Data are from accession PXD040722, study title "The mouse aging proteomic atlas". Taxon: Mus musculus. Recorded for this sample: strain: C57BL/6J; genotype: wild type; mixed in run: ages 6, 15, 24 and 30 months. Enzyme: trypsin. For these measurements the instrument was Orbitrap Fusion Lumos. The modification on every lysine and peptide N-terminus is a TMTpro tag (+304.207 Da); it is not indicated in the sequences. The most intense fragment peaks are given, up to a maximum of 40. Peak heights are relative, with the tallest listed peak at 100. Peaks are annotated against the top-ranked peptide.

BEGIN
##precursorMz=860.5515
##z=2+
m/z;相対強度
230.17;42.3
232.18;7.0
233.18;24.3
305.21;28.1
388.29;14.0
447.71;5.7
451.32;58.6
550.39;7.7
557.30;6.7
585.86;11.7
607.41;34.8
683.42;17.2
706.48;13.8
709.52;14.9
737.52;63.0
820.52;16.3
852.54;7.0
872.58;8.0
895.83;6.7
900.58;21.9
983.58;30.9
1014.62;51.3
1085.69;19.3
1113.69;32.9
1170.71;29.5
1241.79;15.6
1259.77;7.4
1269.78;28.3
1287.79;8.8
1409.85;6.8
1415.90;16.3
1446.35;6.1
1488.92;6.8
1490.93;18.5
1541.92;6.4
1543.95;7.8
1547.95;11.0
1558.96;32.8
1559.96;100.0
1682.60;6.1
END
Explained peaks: 451.32 = y1 | 550.39 = y2 | 607.41 = y3 | 706.48 = y4 | 820.52 = y5 | 983.58 = y6 | 737.52 = b1 | 900.58 = b2 | 1014.62 = b3 | 1113.69 = b4 | 1170.71 = b5 | 585.86 = b5++ | 1269.78 = b6 | 709.52 = a1 | 872.58 = a2 | 1085.69 = a4 | 1241.79 = a6 | 305.21 = whole tag
Putative IDs: {"KYNVGVK": "high, 99%"}
Modified residues: only the fixed ones
Precursor mass error: +1.1 ppm
Explained intensity: 57%
Backbone bonds with an ion: 6 of 6
Species: Mus musculus